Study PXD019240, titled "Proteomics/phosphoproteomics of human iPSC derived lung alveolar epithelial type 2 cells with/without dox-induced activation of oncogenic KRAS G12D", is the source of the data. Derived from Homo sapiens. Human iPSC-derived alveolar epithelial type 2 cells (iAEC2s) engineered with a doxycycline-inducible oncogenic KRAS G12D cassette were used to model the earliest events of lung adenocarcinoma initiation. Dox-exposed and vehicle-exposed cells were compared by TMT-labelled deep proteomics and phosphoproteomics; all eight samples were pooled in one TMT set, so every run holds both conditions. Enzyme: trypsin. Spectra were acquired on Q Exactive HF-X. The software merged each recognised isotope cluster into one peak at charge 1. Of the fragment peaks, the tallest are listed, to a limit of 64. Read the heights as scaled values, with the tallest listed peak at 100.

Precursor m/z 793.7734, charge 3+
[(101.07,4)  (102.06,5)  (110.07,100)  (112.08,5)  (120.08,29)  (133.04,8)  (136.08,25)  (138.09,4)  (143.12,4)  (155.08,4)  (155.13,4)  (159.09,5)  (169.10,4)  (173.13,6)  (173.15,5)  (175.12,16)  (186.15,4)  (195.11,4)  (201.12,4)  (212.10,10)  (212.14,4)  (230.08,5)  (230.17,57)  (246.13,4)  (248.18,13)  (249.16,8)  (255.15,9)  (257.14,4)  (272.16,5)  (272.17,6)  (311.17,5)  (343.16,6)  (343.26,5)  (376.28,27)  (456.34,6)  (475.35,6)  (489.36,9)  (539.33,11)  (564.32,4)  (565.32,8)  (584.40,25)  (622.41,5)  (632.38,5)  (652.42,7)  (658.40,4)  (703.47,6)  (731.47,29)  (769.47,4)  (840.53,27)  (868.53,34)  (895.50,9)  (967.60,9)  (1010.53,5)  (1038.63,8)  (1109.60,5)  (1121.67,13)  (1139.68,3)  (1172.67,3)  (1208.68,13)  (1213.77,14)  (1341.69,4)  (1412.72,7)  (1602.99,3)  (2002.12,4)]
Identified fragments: 101.07 immonium Q, 102.06 immonium E, 110.07 immonium H, 120.08 immonium F, 155.08 int. PG, 175.12 y1, 230.08 int. DN, 230.17 tag ion, 255.15 y2-NH3, 272.16 int. VAT, 272.17 y2, 343.26 b1, 456.34 b2, 539.33 y5, 584.40 b3, 652.42 y6, 703.47 a4, 731.47 b4, 840.53 a5, 868.53 b5, 895.50 y8, 967.60 b6, 1010.53 y9, 1038.63 b7, 1109.60 y10, 1121.67 b8-H2O, 1139.68 b8, 1341.69 y12, 1412.72 y13
Suggested sequence: [TMT6plex]-LLQFHVATMVDNELPGLPR
Est. probability: 99%
Modifications: a TMT 6/10/11-plex tag on the N-terminus
Elemental formula: C105[13C]4H176N27[15N]O29S
Theoretical neutral mass: 2378.2983 Da
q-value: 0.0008
Protein's organism: Homo sapiens
Residues the ladder does not order: N12-E13, P15-L17